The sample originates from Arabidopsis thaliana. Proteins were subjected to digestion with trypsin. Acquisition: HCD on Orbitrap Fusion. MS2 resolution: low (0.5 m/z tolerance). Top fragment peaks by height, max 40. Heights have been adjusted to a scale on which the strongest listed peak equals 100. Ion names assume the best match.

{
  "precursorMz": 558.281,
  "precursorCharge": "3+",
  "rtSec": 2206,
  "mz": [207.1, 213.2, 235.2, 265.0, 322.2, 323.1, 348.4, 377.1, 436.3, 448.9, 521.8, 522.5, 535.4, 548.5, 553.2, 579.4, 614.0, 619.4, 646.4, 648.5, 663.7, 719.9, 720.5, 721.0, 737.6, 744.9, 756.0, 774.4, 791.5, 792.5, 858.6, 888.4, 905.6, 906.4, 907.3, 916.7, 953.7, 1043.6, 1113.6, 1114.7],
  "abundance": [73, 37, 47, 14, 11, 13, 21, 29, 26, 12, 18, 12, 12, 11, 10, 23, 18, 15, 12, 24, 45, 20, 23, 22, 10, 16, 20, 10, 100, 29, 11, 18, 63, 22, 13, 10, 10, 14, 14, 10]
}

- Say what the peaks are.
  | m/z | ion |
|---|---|
| 377.1 | y3 |
| 579.4 | y5 |
| 791.5 | y7 |
| 905.6 | y8 |
| 521.8 | y9 2+ |
| 1113.6 | y10 |
| 614.0 | y11 2+ |
| 663.7 | y12 2+ |
| 719.9 | y13 2+ |
| 235.2 | b2 |
| 348.4 | b3 |
| 207.1 | a2 |
| 792.5 | y7 isotope |
| 906.4 | y8 isotope |
| 1114.7 | y10 isotope |

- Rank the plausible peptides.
  YAIVIAHNPDSDTTR
Est. probability: 0.99

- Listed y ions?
  y3, y5, y7, y8, y9, y10, y11, y12 and y13.

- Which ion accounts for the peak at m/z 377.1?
  That's y3 at m/z 377.1, in other words the last 3 residues (TTR), charge 1+.